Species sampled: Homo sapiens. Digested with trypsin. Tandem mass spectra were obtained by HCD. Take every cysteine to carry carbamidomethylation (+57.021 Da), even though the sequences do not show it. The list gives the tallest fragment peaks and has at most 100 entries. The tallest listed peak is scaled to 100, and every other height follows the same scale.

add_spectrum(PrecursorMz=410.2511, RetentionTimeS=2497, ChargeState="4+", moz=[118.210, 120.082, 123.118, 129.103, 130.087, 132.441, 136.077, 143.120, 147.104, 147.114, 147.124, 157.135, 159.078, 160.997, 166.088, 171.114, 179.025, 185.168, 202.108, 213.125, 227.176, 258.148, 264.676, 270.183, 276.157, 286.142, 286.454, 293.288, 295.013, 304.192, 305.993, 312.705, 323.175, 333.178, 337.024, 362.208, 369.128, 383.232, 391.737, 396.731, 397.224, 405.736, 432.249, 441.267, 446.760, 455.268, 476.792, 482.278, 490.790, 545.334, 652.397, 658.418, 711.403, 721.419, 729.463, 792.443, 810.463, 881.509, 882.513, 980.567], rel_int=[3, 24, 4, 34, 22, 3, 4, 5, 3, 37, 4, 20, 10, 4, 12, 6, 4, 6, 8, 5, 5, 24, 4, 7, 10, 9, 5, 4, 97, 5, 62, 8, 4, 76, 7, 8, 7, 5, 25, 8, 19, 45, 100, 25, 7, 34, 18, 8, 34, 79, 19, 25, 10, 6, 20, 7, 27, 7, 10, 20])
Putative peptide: KRPNGVSAVALLVGEK
Certainty: 0.99
Could also be: none
Chemical formula: C72H128N22O21
Monoisotopic mass: 1636.9624 Da
Precursor mass error: +7.8 ppm
Explained intensity: 62%
Protein match: Splicing factor C9orf78 (C9orf78, Q9NZ63)
Observed mass: 1636.975 Da
Fragment annotation:
y1 +K 147.114
y2 +E 276.157
y3 +G 333.178
y4 +V 432.249
y5 +L 545.334
y6 +L 658.418
y7 +A 729.463
b6 652.397
b8 +SA 810.463
b8++ 405.736
b9++ +V 455.268
b10 +A 980.567
b10++ 490.790
y1-H2O 129.103
y1-NH3 130.087
y2-H2O 258.148
b7-H2O 721.419
b8-H2O++ 396.731
b8-NH3++ 397.224
b9-NH3++ 446.760
b10-NH3++ 482.278
int. AV-CO 143.120
int. SA 159.078
int. AV 171.114
int. LL 227.176
int. LVG 270.183
int. VGE 286.142